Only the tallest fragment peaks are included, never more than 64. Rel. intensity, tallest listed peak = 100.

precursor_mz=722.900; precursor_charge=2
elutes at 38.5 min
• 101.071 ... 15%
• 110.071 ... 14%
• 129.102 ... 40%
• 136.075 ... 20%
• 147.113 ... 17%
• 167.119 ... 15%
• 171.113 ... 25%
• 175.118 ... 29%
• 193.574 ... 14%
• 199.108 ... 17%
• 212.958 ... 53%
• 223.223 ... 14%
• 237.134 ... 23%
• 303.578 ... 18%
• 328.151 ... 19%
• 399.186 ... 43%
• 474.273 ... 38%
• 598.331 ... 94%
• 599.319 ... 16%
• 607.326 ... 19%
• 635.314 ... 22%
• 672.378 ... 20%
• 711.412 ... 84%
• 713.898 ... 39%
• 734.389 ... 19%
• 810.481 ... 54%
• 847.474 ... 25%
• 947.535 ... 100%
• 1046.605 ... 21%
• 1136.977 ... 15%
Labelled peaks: H immonium (110.071), a2 (171.113), y1 (175.118), b2 (199.108), internal VH (237.134), b3 (328.151), b4 (399.186), y9²⁺ (474.273), y6 (598.331), b12²⁺ (607.326), b6 (635.314), y13²⁺ (672.378), y7 (711.412), p-H2O²⁺ (713.898), b7 (734.389), y8 (810.481), b8 (847.474), y9 (947.535), y10 (1046.605)
First choice: TPEAVHVLPTPAGR
Confidence in the match: 99%
Elemental formula: C64H105N19O19
Monoisotopic mass: 1443.7834 Da
Matched intensity: 75%
Bonds covered: 10 of 13
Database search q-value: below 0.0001
From protein: Multidrug and toxin extrusion protein (SLC47A2, A0A3Q1MWZ9)
Taxon: Bos taurus
Observed mass: 1443.785 Da
Order not shown by the fragments: P9-A12

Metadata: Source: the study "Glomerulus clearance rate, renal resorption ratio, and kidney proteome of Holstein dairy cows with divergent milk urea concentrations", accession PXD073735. The origin of the sample is Bos taurus. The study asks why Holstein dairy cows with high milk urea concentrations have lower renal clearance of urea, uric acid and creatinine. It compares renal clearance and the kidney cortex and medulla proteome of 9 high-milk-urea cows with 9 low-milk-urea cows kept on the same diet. The sample: strain: German Holstein; material: kidney cortex and medulla; medium: total mixed ration, 15% crude protein. Protease: trypsin. MS instrument: Q Exactive HF.